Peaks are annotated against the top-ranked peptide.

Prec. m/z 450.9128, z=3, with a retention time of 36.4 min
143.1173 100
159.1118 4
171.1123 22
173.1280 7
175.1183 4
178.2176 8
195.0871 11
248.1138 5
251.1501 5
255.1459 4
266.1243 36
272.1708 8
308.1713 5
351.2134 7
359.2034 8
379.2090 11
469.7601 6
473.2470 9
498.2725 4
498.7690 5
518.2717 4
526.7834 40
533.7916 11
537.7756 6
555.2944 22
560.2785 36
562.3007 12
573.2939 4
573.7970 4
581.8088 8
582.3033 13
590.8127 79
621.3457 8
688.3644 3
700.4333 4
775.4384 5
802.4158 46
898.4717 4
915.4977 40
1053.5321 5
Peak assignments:
175.1183  y1
272.1708  y2
359.2034  y3
473.2470  y4
560.2785  y5
802.4158  y6
915.4977  y7
526.7834  y8++
555.2944  y9++
590.8127  y10++
171.1123  b2
255.1459  y2-NH3
898.4717  y7-NH3
518.2717  y8-NH3++
581.8088  y10-H2O++
582.3033  y10-NH3++
143.1173  a2
195.0871  int. GH
251.1501  int. HL
266.1243  int. AGH
308.1713  int. GHL
379.2090  int. LAGH
Candidates, best first:
- GLAGHLK(gg)SNSPR, 99%
Mods: a diglycine remnant of ubiquitin on K7
Elemental formula: C56H95N21O18
Theoretical neutral mass: 1349.7164 Da
Mass error: +0.1 ppm
Backbone bonds with an ion: 10 of 11
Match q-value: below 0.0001
Source protein: Stalled ribosome sensor GCN1 (GCN1, Q92616)
Position in protein: 302-313
Observed mass: 1349.717 Da
Stretches of unproven order: G1-L2

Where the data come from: The origin of the sample is Homo sapiens. Sample conditions: strain: HEK293T; material: cells; genotype: mysterin RING finger mutant (H4014N) overexpression; extract: K-ε-GG ubiquitin remnant peptide enrichment. The sample was digested using trypsin. Instrument and fragmentation method: Orbitrap Fusion Lumos, HCD.